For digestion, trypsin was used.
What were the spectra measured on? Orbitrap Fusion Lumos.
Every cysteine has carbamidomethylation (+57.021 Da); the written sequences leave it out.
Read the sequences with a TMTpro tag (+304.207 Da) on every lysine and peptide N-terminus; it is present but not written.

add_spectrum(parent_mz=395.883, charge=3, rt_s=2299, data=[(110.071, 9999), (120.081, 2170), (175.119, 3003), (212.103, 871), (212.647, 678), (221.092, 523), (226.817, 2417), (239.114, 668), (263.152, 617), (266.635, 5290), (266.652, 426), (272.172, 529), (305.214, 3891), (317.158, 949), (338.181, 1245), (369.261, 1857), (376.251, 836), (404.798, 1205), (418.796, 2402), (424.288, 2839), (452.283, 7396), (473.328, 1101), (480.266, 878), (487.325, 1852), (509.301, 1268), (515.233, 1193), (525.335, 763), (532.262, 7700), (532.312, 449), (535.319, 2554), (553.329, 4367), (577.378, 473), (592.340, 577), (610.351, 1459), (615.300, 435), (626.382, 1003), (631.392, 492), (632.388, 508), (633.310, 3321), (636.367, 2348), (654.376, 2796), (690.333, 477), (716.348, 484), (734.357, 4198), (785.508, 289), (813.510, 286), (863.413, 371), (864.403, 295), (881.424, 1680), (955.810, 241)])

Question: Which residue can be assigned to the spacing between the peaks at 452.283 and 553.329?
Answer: The interval measures 101.046 and matches threonine (T), residue mass 101.048.

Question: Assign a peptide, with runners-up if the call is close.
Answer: FTTHGYR, confident

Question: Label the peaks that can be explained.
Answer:
110.07 → H immonium
532.26 → y4
452.28 → b1
266.64 → y4++
553.33 → b2
734.36 → y6
305.21 → tag ion
633.31 → y5
175.12 → y1
424.29 → a1
654.38 → b3
535.32 → b2-H2O
636.37 → b3-H2O
120.08 → F immonium
338.18 → y2
515.23 → y4-NH3
626.38 → a3
317.16 → y5++
525.34 → a2
239.11 → int. TH
221.09 → int. GY
716.35 → y6-H2O
615.30 → y5-H2O

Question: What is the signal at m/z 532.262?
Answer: Peak m/z 532.262 -> y4: the last 4 residues (HGYR), charge 1+.

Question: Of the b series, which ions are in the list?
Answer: b1, b2 and b3.

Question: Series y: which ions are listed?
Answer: y1, y2, y4, y5 and y6.